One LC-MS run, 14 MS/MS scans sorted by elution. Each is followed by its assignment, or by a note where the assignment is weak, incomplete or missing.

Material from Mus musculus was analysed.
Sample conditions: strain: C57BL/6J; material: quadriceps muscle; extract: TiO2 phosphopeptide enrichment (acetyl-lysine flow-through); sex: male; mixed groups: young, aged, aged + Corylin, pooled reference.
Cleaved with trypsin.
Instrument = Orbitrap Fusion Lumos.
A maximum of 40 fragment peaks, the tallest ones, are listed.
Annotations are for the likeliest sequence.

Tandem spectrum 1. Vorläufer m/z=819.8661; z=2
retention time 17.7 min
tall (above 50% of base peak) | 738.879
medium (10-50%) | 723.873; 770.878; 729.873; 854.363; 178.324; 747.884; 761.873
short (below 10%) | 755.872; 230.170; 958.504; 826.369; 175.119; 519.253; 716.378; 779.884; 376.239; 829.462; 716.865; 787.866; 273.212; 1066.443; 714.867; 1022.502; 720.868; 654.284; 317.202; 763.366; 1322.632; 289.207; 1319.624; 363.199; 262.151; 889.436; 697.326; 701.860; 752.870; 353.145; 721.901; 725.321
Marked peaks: 175.12 is y1 | 262.15 is y2 | 363.20 is y3 | 317.20 is b1 | 1022.50 is b7 | 519.25 is y5-98 | 889.44 is y8-98 | 716.38 is b5-64 | 829.46 is b6-64 | 958.50 is b7-64 | 289.21 is a1 | 376.24 is a2 | 770.88 is p-98^2+ | 787.87 is p-64^2+ | 230.17 is intact tag
Top hit: [TMT6plex]-SSM[Oxidation]TQLES[Phospho]STSR (possible, 50%) / [TMT6plex]-SSM[Oxidation]TQLESS[Phospho]TSR (possible, 45%)
Too few site-determining ions to place the modification firmly.
Species: Mus musculus; Measured neutral mass: 1637.718 Da

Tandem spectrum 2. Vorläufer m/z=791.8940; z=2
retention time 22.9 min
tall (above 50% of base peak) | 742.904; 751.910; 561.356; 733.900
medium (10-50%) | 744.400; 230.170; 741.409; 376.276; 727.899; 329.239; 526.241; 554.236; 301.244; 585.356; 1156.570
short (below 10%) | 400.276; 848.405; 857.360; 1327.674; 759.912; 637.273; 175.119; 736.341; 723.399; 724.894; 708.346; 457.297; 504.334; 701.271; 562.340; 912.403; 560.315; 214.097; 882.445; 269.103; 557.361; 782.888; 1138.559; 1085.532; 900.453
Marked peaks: 175.12 is y1 | 560.32 is y5 | 744.40 is y7 | 329.24 is b1 | 400.28 is b2 | 457.30 is b3 | 585.36 is b4 | 900.45 is y9-98 | 1085.53 is y11-98 | 1156.57 is y12-98 | 741.41 is b6-98 | 301.24 is a1 | 557.36 is a4 | 742.90 is p-98^2+ | 782.89 is p-18^2+ | 230.17 is intact tag
Top hit: [TMT6plex]-VAGQSS[Phospho]PSGIQSR (probable, 85%) / [TMT6plex]-VAGQS[Phospho]SPSGIQSR (unlikely, 10%)
Too few site-determining ions to place the modification firmly.
Error: +1.2 ppm; Bonds covered: 7 of 12; Species: Mus musculus; Measured neutral mass: 1581.773 Da

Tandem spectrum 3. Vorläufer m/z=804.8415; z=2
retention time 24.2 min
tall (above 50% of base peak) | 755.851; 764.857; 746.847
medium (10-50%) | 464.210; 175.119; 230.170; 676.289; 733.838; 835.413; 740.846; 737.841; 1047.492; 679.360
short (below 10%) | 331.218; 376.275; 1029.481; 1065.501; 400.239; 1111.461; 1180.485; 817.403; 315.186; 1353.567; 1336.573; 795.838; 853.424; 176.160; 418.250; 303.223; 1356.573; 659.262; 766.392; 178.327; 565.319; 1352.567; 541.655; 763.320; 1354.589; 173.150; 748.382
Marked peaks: 175.12 is y1 | 464.21 is y4 | 676.29 is y6 | 331.22 is b1 | 418.25 is b2 | 565.32 is b3 | 679.36 is b4 | 766.39 is b5 | 659.26 is y6-17 | 1180.49 is y11-98 | 400.24 is b2-18 | 748.38 is b5-18 | 835.41 is b6-98 | 1047.49 is b8-98 | 1336.57 is b11-98 | 303.22 is a1 | 755.85 is p-98^2+ | 795.84 is p-18^2+ | 230.17 is intact tag
Top hit: [TMT6plex]-TSFNSS[Phospho]PDSSDR (likely, 80%) / [TMT6plex]-TSFNS[Phospho]SPDSSDR (unlikely, 15%)
Too few site-determining ions to place the modification firmly.
Species: Mus musculus; Measured neutral mass: 1607.668 Da

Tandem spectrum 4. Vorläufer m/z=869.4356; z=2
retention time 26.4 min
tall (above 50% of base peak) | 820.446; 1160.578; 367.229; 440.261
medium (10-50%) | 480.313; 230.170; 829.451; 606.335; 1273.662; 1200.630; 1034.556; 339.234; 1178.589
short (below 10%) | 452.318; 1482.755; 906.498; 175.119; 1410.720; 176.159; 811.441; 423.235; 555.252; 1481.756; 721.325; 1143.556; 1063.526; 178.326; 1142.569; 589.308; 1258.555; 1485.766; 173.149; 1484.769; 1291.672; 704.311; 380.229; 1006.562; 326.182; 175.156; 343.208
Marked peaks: 175.12 is y1 | 343.21 is y3 | 440.26 is y4 | 704.31 is y6 | 1258.56 is y12 | 367.23 is b1 | 480.31 is b2 | 906.50 is b7 | 1034.56 is b8 | 326.18 is y3-17 | 423.24 is y4-17 | 606.34 is y6-98 | 1063.53 is y11-98 | 1160.58 is y12-98 | 1273.66 is y13-98 | 1200.63 is b10-98 | 339.23 is a1 | 452.32 is a2 | 1006.56 is a8 | 820.45 is p-98^2+ | 555.25 is internal-PGSGQQ | 230.17 is intact tag
Top hit: [TMT6plex]-HLPGSGQQPS[Phospho]PPAR (confident, 99%)
Error: +0.2 ppm; Bonds covered: 7 of 13; Species: Mus musculus; Measured neutral mass: 1736.857 Da

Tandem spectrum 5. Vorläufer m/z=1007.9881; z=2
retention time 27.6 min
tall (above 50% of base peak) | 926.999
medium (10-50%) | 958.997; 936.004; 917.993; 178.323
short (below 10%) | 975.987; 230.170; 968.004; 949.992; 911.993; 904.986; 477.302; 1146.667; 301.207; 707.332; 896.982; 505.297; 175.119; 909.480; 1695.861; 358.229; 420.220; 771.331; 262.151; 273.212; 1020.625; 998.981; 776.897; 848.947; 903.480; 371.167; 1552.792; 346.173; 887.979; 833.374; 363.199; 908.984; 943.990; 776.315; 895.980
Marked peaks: 175.12 is y1 | 262.15 is y2 | 363.20 is y3 | 771.33 is y7 | 301.21 is b1 | 358.23 is b2 | 505.30 is b3 | 1020.63 is b6 | 346.17 is y3-17 | 707.33 is y7-64 | 1146.67 is b8-98 | 273.21 is a1 | 477.30 is a3 | 959.00 is p-98^2+ | 975.99 is p-64^2+ | 998.98 is p-18^2+ | 230.17 is intact tag
Top hit: [TMT6plex]-AGFGTK[TMT6plex]GS[Phospho]SSSM[Oxidation]TSR (probable, 90%)
Error: +1.0 ppm; Bonds covered: 8 of 14; Species: Mus musculus; Measured neutral mass: 2013.962 Da

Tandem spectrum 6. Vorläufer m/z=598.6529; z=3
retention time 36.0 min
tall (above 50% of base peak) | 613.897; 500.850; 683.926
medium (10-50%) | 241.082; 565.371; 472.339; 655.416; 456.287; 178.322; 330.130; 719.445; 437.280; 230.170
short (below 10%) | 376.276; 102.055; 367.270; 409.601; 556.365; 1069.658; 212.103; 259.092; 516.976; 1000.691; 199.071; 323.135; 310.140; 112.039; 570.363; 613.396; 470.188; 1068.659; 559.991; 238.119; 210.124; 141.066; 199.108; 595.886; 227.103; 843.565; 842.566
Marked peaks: 376.28 is y1 | 367.27 is y2^2+ | 472.34 is y4^2+ | 1000.69 is y5 | 500.85 is y5^2+ | 565.37 is y6^2+ | 613.90 is y7^2+ | 259.09 is b2 | 330.13 is b3 | 556.37 is y6-18^2+ | 655.42 is y8-98^2+ | 683.93 is y9-98^2+ | 719.45 is y10-98^2+ | 241.08 is b2-18 | 470.19 is b5-98 | 102.06 is a1 | 199.11 is internal-PE-28 | 227.10 is internal-PE | 230.17 is intact tag
Top hit: [Acetyl]-SEAGT[Phospho]PEGPIK[TMT6plex]K[TMT6plex] (confident, 99%)
Error: -0.5 ppm; Bonds covered: 8 of 11; Species: Mus musculus; Measured neutral mass: 1792.937 Da

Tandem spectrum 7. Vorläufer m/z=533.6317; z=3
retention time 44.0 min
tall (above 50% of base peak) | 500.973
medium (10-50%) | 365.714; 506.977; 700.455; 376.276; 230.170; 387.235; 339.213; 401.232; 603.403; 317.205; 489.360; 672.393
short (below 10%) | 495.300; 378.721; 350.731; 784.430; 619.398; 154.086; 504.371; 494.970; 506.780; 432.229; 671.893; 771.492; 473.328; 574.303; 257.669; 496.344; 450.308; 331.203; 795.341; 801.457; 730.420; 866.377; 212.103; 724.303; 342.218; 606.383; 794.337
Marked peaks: 376.28 is y1 | 489.36 is y2 | 603.40 is y3 | 700.46 is y4 | 350.73 is y4^2+ | 771.49 is y5 | 257.67 is b2^2+ | 331.20 is b3^2+ | 342.22 is y4-17^2+ | 730.42 is b4-98 | 365.71 is b4-98^2+ | 801.46 is b5-98 | 401.23 is b5-98^2+ | 506.78 is b7-98^2+ | 500.97 is p-98^3+ | 212.10 is internal-PN | 230.17 is intact tag
Top hit: [TMT6plex]-RQFS[Phospho]APNLK[TMT6plex] (confident, 99%)
Error: -0.9 ppm; Bonds covered: 7 of 8; Species: Mus musculus; Measured neutral mass: 1597.873 Da

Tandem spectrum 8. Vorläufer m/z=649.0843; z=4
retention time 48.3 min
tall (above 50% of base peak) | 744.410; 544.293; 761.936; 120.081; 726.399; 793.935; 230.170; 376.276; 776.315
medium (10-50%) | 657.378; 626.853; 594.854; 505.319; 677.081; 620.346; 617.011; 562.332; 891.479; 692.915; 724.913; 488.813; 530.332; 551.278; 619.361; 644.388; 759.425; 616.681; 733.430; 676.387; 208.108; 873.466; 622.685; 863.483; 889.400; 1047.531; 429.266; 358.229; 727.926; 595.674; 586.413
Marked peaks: 376.28 is y1 | 505.32 is y2 | 619.36 is y3 | 488.81 is y4^2+ | 562.33 is y5^2+ | 626.85 is y6^2+ | 676.39 is y7^2+ | 724.91 is y8^2+ | 358.23 is b1 | 429.27 is b2 | 544.29 is b3 | 657.38 is b4 | 744.41 is b5 | 891.48 is b6 | 530.33 is y5-64^2+ | 594.85 is y6-64^2+ | 644.39 is y7-64^2+ | 692.92 is y8-64^2+ | 759.43 is y9-98^2+ | 726.40 is b5-18 | 873.47 is b6-18 | 1047.53 is b8-98 | 863.48 is a6 | 120.08 is immonium F | 230.17 is intact tag
Top hit: [TMT6plex]-QADLSFSS[Phospho]PVEM[Oxidation]K[TMT6plex]NEK[TMT6plex] (probable, 95%)
Error: -1.3 ppm; Bonds covered: 14 of 15; Species: Mus musculus; Measured neutral mass: 2592.308 Da

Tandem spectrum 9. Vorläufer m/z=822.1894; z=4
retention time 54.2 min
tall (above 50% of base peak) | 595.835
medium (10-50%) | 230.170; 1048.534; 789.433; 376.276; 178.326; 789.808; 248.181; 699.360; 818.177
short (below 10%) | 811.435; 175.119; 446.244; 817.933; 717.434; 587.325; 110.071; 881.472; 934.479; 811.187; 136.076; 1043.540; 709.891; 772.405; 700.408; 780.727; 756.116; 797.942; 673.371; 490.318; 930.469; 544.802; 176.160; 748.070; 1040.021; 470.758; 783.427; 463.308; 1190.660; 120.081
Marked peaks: 175.12 is y1 | 717.43 is y6 | 1190.66 is y10 | 595.84 is y10^2+ | 709.89 is y12^2+ | 446.24 is b2 | 673.37 is b4 | 934.48 is b13^2+ | 1048.53 is b15^2+ | 699.36 is b15^3+ | 587.33 is y5-17 | 700.41 is y6-17 | 1040.02 is b15-17^2+ | 817.93 is p-17^4+ | 110.07 is immonium H | 136.08 is immonium Y | 230.17 is intact tag | 818.18 is p-17^4+ 13C
Top hit: [TMT6plex]-TDLNHENLK[TMT6plex]GGDDLDPNYVLSSRVR (probable, 90%)
Error: +3.9 ppm; Bonds covered: 6 of 24; Species: Mus musculus; Measured neutral mass: 3284.728 Da

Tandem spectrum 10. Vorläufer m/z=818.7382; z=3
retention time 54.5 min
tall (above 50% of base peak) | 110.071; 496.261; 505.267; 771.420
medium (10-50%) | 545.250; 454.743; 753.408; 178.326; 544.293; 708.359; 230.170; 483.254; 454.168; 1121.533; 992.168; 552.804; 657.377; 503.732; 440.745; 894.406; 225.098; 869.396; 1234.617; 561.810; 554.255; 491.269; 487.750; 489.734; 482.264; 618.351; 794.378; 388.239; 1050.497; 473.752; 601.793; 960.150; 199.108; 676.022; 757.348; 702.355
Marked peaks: 757.35 is y7 | 894.41 is y8 | 1050.50 is y10 | 1121.53 is y11 | 1234.62 is y12 | 388.24 is b2 | 869.40 is b6 | 503.73 is b7^2+ | 554.26 is b8^2+ | 544.29 is b4-98 | 657.38 is b5-98 | 771.42 is b6-98 | 454.74 is b7-98^2+ | 505.27 is b8-98^2+ | 545.25 is b8-18^2+ | 561.81 is b9-98^2+ | 601.79 is b9-18^2+ | 618.35 is b10-98^2+ | 225.10 is internal-HS | 454.17 is internal-HSND | 110.07 is immonium H | 230.17 is intact tag
Top hit: [TMT6plex]-SASS[Phospho]LNHTILAGVHSNDHSVV (possible, 60%) / [TMT6plex]-SAS[Phospho]SLNHTILAGVHSNDHSVV (unlikely, 30%) / [TMT6plex]-S[Phospho]ASSLNHTILAGVHSNDHSVV (unlikely, 5%)
Too few site-determining ions to place the modification firmly.
Species: Mus musculus; Measured neutral mass: 2453.193 Da

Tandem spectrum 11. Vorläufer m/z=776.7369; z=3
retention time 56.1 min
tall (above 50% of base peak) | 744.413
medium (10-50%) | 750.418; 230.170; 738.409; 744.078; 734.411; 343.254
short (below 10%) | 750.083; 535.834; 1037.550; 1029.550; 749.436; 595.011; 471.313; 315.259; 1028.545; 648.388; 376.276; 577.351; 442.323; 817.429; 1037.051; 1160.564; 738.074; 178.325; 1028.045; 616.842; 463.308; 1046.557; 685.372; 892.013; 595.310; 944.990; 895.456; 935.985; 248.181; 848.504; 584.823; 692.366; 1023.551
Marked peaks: 376.28 is y1 | 463.31 is y2 | 577.35 is y3 | 648.39 is y4 | 749.44 is y5 | 848.50 is y6 | 1160.56 is y8 | 343.25 is b1 | 442.32 is b2 | 584.82 is b6^2+ | 535.83 is b6-98^2+ | 315.26 is a1 | 744.08 is p-98^3+ | 230.17 is intact tag
Top hit: [TMT6plex]-IVS[Phospho]SK[TMT6plex]DYC[Methylthio]VTANSK[TMT6plex] (possible, 50%) / [TMT6plex]-IVSS[Phospho]K[TMT6plex]DYC[Methylthio]VTANSK[TMT6plex] (possible, 45%)
Too few site-determining ions to place the modification firmly.
Species: Mus musculus; Measured neutral mass: 2327.189 Da

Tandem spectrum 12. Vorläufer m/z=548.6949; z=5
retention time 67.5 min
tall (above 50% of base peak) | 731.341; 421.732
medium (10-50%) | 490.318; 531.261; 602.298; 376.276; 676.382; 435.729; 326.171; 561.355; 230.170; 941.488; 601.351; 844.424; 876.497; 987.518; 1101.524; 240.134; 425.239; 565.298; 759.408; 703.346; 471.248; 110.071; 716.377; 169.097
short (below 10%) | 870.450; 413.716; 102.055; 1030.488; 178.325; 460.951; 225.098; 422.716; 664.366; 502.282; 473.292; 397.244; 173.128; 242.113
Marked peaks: 376.28 is y1 | 490.32 is y2 | 561.36 is y3 | 676.38 is y4 | 876.50 is y6 | 531.26 is b3 | 602.30 is b4 | 731.34 is b5 | 844.42 is b6 | 1030.49 is b8 | 1101.52 is b9 | 473.29 is y2-17 | 703.35 is a5 | 169.10 is internal-AP | 240.13 is internal-APA | 326.17 is internal-PLD | 425.24 is internal-PLDV | 565.30 is internal-PAAPLD | 102.06 is immonium E | 230.17 is intact tag
Top hit: [TMT6plex]-DADAEIEGAPAAPLDVVSLDANK[TMT6plex] (confident, 99%)
Error: +0.0 ppm; Bonds covered: 11 of 22; Species: Mus musculus; Measured neutral mass: 2738.438 Da

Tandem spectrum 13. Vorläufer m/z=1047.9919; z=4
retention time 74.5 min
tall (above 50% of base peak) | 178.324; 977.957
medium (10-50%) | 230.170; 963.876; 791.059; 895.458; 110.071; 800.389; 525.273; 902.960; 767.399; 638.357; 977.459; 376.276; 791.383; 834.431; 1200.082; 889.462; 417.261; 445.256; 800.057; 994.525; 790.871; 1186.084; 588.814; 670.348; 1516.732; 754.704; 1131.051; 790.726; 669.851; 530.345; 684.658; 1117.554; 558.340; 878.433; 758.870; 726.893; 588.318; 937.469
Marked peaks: 376.28 is y1 | 525.27 is y2 | 638.36 is y3 | 767.40 is y4 | 895.46 is y5 | 994.53 is y6 | 588.32 is b6^2+ | 669.85 is b7^2+ | 834.43 is b10^2+ | 902.96 is b11^2+ | 977.46 is b12^2+ | 1131.05 is b15^2+ | 800.06 is b16^3+ | 878.43 is y5-17 | 790.87 is y12-98^2+ | 445.26 is internal-PPLH | 558.34 is internal-PPLHI | 110.07 is immonium H | 230.17 is intact tag | 670.35 is b7^2+ 13C | 800.39 is b16^3+ 13C | 977.96 is b12^2+ 13C
Top hit: [TMT6plex]-ESEK[TMT6plex]ENYLSEHC[Methylthio]PPLHIPGSM[Oxidation]S[Phospho]EVQELC[Methylthio]K[TMT6plex] (possible, 50%) / [TMT6plex]-ESEK[TMT6plex]ENYLSEHC[Methylthio]PPLHIPGS[Phospho]M[Oxidation]SEVQELC[Methylthio]K[TMT6plex] (possible, 50%)
Too few site-determining ions to place the modification firmly.
Species: Mus musculus; Measured neutral mass: 4187.938 Da

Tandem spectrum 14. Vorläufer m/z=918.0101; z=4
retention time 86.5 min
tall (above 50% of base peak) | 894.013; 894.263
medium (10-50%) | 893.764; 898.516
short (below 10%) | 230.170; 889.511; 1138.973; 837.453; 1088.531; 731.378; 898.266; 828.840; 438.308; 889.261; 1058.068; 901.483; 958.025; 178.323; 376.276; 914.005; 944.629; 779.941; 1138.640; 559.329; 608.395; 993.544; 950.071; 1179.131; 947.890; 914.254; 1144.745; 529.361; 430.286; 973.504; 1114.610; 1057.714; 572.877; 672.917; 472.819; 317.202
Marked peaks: 376.28 is y1 | 438.31 is y4^2+ | 317.20 is b1 | 430.29 is b2 | 559.33 is b3 | 731.38 is b5 | 973.50 is b7 | 1088.53 is b8 | 779.94 is b10^2+ | 837.45 is b11^2+ | 901.48 is b12^2+ | 958.03 is b13^2+ | 993.54 is b14^2+ | 944.63 is y5-98 | 472.82 is y5-98^2+ | 1057.71 is y6-98 | 529.36 is y6-98^2+ | 1144.75 is y7-98 | 572.88 is y7-98^2+ | 608.40 is y8-98^2+ | 672.92 is y9-98^2+ | 230.17 is intact tag
Top hit: [TMT6plex]-SLEGDLEDLK[TMT6plex]DQIAQLEASLS[Phospho]AAK[TMT6plex]K[TMT6plex] (confident, 99%)
Error: +0.4 ppm; Bonds covered: 13 of 24; Species: Mus musculus; Measured neutral mass: 3668.011 Da